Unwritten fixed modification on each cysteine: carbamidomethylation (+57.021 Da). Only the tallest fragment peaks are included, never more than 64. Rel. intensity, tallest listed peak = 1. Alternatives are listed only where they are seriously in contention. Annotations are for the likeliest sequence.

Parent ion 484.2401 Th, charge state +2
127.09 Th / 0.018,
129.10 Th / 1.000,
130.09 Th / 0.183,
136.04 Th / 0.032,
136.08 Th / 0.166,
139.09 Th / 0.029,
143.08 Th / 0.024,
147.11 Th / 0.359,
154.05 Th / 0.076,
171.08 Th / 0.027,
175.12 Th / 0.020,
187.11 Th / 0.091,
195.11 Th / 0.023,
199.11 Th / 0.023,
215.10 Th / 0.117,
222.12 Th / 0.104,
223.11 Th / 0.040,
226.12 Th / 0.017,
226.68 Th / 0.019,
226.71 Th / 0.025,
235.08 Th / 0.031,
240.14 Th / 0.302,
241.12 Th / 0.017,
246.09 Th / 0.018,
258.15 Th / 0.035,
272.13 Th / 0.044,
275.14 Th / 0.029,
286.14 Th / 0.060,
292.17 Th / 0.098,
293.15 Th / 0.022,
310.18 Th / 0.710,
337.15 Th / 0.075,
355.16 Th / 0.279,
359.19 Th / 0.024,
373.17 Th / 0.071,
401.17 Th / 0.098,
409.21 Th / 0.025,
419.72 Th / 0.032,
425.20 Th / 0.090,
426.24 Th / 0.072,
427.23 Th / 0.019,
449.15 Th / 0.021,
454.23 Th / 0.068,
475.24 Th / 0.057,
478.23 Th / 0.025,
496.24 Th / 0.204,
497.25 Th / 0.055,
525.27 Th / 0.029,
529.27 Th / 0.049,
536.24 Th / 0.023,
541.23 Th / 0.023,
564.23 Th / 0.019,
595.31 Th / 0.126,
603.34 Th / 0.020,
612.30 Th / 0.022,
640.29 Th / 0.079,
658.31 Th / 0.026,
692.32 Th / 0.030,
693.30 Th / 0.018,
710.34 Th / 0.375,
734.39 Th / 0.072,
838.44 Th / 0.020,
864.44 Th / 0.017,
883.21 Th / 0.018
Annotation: [(147.11, "y1"), (310.18, "y2"), (425.20, "y3"), (496.24, "y4"), (595.31, "y5"), (710.34, "y6"), (838.44, "y7"), (419.72, "y7++"), (258.15, "b2"), (373.17, "b3"), (658.31, "b6"), (129.10, "y1-H2O"), (130.09, "y1-NH3"), (292.17, "y2-H2O"), (293.15, "y2-NH3"), (478.23, "y4-H2O"), (692.32, "y6-H2O"), (693.30, "y6-NH3"), (240.14, "b2-H2O"), (241.12, "b2-NH3"), (355.16, "b3-H2O"), (454.23, "b4-H2O"), (525.27, "b5-H2O"), (640.29, "b6-H2O"), (475.24, "precursor-H2O++"), (187.11, "internal DV-CO"), (215.10, "internal DV"), (286.14, "internal DVA"), (401.17, "internal DVAD"), (136.08, "imm(Y)")]
Candidates:
- EKDVADYK, 0.99
PTMs: none | Matched intensity: 81% | Backbone bonds with an ion: 7 of 7 | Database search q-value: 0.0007 | Source protein: High mobility group protein B3 (HMGB3, O15347) | Species: Homo sapiens | Observed mass: 966.466 Da | Termini: one end was not made by the enzyme

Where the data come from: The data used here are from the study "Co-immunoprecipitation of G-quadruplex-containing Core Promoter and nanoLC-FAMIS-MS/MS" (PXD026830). Taxon: Homo sapiens. Conditions of this sample: strain: HEK293T; material: nuclear extract; extract: pull-down with biotinylated G4-containing core promoter DNA; treatment: vehicle (DMSO). The protease used was trypsin. Instrument and fragmentation method: Orbitrap Exploris 480, HCD.